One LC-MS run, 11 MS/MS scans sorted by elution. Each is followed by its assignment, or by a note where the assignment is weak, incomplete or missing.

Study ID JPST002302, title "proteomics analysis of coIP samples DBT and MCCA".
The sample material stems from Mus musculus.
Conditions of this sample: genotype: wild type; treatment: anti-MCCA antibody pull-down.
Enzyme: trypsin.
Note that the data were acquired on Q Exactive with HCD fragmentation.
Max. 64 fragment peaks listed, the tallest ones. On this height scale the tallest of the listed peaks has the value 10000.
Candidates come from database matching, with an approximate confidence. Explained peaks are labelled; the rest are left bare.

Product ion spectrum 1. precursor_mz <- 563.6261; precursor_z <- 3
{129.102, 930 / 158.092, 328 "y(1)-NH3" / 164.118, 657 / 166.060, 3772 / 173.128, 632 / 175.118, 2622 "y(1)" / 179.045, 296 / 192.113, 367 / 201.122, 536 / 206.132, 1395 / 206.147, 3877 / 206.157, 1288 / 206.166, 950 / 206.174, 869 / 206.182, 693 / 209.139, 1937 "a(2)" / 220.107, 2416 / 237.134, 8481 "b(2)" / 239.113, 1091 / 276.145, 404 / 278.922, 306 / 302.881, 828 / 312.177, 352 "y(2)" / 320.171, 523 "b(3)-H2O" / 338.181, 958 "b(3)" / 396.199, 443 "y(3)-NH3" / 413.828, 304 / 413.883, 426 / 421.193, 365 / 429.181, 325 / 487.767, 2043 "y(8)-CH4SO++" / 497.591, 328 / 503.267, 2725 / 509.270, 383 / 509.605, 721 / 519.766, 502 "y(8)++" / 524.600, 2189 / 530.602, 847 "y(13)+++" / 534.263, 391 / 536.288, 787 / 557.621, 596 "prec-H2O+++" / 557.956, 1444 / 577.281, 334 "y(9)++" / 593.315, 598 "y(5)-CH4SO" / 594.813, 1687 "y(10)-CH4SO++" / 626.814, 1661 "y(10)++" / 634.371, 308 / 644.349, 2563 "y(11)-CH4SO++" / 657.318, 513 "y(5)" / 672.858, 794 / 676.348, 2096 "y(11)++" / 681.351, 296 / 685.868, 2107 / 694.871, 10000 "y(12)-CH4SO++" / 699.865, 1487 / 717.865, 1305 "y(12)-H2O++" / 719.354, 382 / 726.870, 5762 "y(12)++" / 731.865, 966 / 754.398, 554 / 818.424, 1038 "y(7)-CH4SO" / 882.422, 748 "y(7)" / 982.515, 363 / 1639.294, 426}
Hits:
- VHTVVDRPQPM(+15.99)THR	near certain
Formula: C71H117N25O21S
Error: -0.7 ppm
Observed mass: 1687.856 Da
Order not shown by the fragments: P8-Q9, P10-T12

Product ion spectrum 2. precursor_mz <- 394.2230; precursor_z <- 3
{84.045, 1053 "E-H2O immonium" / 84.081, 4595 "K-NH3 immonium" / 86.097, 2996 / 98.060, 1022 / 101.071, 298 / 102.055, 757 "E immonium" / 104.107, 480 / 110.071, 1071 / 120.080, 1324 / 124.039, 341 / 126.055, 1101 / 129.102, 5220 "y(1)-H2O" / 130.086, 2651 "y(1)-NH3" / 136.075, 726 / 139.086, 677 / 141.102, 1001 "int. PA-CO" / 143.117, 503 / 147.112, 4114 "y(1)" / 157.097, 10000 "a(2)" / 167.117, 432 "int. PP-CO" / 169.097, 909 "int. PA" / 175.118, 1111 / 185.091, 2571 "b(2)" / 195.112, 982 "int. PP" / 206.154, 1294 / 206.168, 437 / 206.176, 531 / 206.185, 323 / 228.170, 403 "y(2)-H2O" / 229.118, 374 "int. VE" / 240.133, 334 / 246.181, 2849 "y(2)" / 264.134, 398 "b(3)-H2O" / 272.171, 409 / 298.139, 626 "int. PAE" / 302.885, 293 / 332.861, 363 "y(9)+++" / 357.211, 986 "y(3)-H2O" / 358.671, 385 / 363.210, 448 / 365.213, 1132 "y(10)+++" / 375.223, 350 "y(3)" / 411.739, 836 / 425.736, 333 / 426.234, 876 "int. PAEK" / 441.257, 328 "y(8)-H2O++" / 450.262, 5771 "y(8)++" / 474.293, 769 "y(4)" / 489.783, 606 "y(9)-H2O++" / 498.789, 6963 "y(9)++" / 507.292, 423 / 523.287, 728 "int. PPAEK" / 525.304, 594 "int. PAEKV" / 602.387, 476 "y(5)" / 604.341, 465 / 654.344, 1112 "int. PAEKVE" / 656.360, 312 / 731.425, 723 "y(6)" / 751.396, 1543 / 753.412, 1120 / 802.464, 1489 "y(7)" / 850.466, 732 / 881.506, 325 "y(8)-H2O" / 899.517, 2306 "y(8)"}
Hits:
- SPPPAEKVEVK	near certain
Formula: C53H89N13O17
Error: -2.3 ppm
Observed mass: 1179.647 Da
Order not shown by the fragments: none

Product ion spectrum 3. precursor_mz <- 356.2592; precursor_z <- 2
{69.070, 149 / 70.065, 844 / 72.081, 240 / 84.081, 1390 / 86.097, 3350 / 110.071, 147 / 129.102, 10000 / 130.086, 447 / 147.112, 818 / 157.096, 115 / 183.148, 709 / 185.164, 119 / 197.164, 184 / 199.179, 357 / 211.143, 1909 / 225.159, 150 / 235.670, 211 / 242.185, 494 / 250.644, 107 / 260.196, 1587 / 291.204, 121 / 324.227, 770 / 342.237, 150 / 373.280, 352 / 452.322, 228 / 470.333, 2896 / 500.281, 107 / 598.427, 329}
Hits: no confident match
Observed mass: 710.504 Da

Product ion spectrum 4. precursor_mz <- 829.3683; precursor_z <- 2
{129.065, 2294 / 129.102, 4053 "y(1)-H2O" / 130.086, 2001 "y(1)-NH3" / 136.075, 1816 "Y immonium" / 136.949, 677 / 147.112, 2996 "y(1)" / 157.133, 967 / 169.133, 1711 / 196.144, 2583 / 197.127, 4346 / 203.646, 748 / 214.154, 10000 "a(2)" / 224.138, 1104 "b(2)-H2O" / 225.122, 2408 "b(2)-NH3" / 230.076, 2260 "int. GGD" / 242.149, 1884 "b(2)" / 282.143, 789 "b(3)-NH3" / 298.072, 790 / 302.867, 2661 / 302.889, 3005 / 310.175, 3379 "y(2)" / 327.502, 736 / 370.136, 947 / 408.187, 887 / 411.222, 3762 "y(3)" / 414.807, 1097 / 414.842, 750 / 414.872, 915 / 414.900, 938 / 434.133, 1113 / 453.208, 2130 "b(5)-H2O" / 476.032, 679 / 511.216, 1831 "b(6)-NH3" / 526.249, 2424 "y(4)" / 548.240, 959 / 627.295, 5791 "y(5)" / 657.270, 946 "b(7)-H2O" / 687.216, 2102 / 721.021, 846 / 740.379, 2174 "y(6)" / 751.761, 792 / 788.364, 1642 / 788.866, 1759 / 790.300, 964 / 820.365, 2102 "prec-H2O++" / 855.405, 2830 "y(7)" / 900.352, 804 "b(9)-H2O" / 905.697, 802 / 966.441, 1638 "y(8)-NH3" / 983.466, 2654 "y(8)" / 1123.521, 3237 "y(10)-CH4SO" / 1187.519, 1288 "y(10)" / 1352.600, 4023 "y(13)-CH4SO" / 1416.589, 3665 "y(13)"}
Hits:
- QIGGDGM(+15.99)QDITDTYK	near certain
Formula: C68H108N18O28S
Error: -4.9 ppm
Observed mass: 1656.722 Da
Order not shown by the fragments: Q1-I2, G3-D5, G6-M7

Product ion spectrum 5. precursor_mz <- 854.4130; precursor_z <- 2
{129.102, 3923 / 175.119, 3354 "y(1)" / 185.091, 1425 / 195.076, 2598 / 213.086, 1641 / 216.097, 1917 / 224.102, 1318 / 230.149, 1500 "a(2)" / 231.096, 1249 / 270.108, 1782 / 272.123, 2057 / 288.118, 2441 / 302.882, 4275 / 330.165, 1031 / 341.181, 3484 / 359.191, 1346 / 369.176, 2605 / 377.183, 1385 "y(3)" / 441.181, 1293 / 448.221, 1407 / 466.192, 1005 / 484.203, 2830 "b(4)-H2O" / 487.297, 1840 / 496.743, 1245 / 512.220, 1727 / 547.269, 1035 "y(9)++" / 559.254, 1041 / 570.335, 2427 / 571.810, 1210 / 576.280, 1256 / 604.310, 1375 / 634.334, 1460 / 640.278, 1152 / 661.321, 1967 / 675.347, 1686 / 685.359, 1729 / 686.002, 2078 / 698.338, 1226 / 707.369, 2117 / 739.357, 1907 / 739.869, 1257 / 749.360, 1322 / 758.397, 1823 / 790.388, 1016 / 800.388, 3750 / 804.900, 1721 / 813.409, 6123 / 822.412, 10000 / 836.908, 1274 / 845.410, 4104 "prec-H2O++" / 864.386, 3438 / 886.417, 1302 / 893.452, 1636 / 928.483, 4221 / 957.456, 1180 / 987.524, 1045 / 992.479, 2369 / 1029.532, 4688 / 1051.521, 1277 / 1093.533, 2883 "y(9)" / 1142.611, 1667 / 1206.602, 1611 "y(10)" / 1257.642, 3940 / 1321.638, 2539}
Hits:
- KEDELQEMTVKDSR	very likely
Formula: C69H118N20O28S
Error: -1.8 ppm
Observed mass: 1706.811 Da
Order not shown by the fragments: K1-E4, Q6-K11, D12-S13

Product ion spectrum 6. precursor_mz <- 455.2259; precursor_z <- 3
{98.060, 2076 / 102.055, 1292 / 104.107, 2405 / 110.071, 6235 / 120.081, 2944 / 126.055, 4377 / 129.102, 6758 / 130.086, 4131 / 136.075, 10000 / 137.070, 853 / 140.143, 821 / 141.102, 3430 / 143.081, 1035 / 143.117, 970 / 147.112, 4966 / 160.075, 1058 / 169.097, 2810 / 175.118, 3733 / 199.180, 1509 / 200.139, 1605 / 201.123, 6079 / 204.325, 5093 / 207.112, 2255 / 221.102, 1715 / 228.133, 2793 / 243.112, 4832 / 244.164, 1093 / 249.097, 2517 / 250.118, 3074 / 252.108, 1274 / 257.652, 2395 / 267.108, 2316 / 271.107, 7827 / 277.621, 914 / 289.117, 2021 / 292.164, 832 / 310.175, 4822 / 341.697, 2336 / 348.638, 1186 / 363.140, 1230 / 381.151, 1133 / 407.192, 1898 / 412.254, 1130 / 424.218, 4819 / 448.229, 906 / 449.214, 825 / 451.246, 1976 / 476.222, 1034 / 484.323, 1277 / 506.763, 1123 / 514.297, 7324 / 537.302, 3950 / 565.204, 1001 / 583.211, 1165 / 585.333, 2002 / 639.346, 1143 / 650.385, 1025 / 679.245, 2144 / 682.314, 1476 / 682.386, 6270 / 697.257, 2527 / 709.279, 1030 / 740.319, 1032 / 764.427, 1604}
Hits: no peptide assigned
Observed mass: 1362.656 Da

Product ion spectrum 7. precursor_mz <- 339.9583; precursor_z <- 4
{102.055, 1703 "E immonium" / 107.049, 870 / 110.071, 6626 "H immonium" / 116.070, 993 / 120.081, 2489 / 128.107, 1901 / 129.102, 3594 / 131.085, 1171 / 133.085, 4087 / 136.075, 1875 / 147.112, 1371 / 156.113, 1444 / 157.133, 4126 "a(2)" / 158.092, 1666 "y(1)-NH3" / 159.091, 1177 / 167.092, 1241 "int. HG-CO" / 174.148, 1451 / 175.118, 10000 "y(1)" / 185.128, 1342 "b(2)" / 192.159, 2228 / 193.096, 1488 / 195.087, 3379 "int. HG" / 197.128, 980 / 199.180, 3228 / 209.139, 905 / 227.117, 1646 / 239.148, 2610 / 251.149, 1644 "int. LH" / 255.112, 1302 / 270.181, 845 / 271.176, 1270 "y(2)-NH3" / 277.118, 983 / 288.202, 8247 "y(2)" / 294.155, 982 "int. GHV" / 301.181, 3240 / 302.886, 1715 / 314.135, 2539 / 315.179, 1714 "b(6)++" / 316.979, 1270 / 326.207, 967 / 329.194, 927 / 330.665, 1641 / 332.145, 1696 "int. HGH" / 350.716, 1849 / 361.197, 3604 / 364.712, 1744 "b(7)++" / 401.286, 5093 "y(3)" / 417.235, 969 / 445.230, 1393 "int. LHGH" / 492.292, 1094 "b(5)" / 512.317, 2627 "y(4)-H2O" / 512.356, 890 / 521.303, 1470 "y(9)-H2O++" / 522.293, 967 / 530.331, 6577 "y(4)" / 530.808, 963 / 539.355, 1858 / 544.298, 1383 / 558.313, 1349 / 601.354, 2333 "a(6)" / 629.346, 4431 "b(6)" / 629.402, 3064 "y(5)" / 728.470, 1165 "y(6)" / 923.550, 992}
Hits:
- ALLHGHVVELLR	near certain
Formula: C62H105N19O15
Error: +0.3 ppm
Observed mass: 1355.804 Da
Order not shown by the fragments: A1-L2, L3-G5

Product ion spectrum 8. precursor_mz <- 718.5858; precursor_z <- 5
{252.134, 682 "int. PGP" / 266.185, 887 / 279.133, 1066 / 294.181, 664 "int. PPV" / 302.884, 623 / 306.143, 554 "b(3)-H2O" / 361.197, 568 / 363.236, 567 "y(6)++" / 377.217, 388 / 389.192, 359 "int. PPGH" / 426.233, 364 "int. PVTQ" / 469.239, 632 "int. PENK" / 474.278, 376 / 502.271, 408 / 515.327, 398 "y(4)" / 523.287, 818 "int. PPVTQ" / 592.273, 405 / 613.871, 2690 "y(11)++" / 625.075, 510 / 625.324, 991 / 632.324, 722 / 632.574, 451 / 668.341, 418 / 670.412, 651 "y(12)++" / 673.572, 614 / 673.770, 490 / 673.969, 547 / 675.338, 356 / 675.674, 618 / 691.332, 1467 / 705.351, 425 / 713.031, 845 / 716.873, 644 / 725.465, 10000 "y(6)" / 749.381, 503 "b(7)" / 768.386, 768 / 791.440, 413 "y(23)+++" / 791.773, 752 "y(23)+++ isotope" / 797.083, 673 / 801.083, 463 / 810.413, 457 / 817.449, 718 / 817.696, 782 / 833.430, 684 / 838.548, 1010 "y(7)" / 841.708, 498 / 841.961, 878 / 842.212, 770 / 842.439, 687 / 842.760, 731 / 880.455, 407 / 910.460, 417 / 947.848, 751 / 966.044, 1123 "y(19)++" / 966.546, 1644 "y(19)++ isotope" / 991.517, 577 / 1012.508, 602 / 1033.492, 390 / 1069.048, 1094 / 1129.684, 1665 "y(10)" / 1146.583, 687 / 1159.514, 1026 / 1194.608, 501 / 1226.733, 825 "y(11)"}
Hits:
- EPPPVTQPENKPESKPGPAGPDLPPGHIPIQVIR	very likely
Formula: C162H258N44O48
Error: -4.8 ppm
Observed mass: 3587.893 Da
Order not shown by the fragments: E1-Q7, P8-K11, P12-K15, P16-D22, P25-H27, P29-I30, Q31-R34

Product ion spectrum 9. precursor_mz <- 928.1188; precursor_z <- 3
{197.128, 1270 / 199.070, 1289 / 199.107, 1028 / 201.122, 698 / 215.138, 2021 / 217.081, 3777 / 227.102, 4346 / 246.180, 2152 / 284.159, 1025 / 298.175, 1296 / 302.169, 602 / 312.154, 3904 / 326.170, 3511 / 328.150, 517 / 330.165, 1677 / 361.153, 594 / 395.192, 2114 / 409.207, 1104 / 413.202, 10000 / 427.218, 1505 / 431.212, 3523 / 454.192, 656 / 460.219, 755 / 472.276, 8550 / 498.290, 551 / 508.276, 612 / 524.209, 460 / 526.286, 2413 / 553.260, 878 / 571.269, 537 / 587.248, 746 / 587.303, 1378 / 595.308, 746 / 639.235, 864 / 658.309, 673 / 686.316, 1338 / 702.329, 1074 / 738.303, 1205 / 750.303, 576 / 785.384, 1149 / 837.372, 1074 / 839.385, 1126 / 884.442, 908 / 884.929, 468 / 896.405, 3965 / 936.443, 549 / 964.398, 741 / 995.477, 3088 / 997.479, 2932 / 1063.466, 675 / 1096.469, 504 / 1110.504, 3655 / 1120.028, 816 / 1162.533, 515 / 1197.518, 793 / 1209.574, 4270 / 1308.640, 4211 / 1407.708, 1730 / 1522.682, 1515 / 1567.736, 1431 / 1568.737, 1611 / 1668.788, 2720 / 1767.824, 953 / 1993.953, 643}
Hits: unknown
Observed mass: 2781.335 Da

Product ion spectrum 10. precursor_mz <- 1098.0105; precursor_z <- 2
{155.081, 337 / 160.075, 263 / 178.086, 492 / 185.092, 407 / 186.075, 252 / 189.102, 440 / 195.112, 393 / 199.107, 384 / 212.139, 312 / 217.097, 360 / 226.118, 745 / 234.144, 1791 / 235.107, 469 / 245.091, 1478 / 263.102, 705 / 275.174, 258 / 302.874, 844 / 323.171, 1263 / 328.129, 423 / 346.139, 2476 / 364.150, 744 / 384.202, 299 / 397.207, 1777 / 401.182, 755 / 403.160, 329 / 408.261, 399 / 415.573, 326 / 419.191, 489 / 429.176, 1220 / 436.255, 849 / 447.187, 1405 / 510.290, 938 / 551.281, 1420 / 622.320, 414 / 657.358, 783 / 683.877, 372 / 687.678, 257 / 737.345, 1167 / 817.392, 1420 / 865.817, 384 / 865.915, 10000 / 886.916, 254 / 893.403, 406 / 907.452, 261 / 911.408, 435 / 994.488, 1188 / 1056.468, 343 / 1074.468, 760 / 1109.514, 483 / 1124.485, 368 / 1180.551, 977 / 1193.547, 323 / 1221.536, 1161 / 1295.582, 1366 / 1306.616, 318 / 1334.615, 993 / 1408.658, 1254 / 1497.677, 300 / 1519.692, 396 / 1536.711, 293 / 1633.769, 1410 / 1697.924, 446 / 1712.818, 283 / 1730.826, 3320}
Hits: unidentified
Observed mass: 2194.006 Da

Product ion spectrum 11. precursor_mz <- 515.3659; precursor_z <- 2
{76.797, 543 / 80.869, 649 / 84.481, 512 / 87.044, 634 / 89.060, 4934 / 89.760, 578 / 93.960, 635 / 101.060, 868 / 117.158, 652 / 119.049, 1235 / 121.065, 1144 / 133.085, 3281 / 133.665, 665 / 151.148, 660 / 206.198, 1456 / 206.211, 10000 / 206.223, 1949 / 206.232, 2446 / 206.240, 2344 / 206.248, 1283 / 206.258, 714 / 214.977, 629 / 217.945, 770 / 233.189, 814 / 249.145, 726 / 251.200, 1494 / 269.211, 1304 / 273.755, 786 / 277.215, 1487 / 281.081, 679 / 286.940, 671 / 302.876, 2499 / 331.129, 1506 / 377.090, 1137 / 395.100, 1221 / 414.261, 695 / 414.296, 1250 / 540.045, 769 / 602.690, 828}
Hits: none found
Observed mass: 1028.717 Da